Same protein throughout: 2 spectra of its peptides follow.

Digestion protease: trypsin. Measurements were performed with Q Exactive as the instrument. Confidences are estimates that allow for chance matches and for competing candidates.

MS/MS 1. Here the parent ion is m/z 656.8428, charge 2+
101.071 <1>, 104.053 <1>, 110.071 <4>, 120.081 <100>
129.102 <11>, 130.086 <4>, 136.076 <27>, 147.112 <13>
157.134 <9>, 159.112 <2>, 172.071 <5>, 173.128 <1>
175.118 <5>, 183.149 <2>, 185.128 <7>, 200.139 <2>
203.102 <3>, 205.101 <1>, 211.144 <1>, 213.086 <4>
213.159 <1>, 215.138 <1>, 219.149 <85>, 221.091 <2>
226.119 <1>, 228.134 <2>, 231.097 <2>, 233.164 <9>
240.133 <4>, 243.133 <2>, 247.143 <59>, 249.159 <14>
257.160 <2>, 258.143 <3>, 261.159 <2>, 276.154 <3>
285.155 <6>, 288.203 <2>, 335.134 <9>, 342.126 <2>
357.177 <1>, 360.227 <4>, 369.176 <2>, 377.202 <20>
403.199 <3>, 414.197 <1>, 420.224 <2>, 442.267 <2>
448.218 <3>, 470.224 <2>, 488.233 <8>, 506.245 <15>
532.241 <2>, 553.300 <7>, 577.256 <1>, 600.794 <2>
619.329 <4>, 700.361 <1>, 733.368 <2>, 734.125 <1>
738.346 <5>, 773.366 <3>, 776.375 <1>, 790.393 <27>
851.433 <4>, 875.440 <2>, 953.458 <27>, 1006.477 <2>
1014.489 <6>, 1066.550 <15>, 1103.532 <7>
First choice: VFLYGNIETEK
Posterior probability: 99%
Next best: nothing close
Fragment matches:
120.08 immonium F
129.10 y1-H2O
130.09 y1-NH3
136.08 immonium Y
147.11 y1
172.07 int. GN
200.14 int. NI-CO
203.10 int. ET-CO
213.09 int. ET-H2O
215.14 int. IE-CO
219.15 a2
221.09 int. YG
228.13 int. NI
231.10 int. ET
233.16 int. FL-CO
243.13 int. IE
247.14 b2
258.14 y2-H2O
261.16 int. FL
276.15 y2
285.16 int. GNI
335.13 int. YGN
357.18 int. NIE
360.23 b3
377.20 y3
414.20 int. GNIE
448.22 int. LYGN
488.23 y4-H2O
506.25 y4
619.33 y5
733.37 y6
773.37 y7-NH3
790.39 y7
953.46 y8

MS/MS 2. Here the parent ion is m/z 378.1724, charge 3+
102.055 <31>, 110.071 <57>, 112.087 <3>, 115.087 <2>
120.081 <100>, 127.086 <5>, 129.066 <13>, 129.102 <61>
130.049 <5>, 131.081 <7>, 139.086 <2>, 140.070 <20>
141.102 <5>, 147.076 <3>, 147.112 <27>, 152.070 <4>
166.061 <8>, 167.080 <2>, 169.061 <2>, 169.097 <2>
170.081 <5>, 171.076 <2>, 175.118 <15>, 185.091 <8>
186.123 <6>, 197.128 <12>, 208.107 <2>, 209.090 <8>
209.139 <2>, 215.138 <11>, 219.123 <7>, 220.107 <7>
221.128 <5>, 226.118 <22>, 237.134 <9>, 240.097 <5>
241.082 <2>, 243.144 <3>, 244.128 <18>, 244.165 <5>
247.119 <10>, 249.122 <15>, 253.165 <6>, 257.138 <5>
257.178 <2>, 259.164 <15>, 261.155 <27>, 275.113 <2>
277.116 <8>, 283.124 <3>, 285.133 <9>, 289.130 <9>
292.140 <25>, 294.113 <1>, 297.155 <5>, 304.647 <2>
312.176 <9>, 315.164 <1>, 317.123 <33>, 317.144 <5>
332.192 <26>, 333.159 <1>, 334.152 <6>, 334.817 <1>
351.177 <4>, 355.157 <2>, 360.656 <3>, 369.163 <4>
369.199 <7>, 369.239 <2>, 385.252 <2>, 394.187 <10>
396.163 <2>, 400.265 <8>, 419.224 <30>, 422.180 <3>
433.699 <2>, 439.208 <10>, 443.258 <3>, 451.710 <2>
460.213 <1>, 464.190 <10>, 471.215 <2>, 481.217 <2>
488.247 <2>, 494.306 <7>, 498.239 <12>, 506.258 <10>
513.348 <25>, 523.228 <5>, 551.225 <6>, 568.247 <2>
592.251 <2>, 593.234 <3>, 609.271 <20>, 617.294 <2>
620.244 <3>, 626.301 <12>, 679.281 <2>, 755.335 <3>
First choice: ETFEQEGHR
Posterior probability: 99%
Next best: nothing close
Fragment matches:
102.06 a1
110.07 immonium H
112.09 immonium R-NH3
120.08 immonium F
175.12 y1
304.65 y5-H2O^2
312.18 y2
369.16 y6-H2O^2
369.20 y3
451.71 y7^2
481.22 y4-NH3
498.24 y4
609.27 y5-NH3
626.30 y5
755.34 y6
Further peaks fit a co-eluting peptide: NVHFESSANK [z=3] - y1 147.11, y2 261.16, y3 332.19, b3 351.18, y4 419.22, y5 506.26

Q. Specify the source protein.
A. Peptidase M16C associated domain-containing protein (HMPREF9195_02076, A0AA87TE74, Treponema medium).

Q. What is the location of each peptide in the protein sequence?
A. ETFEQEGHR (134-142), VFLYGNIETEK (220-230).

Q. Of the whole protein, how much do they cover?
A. Of the 1028 residues in the protein, the peptides cover 20, or 2%.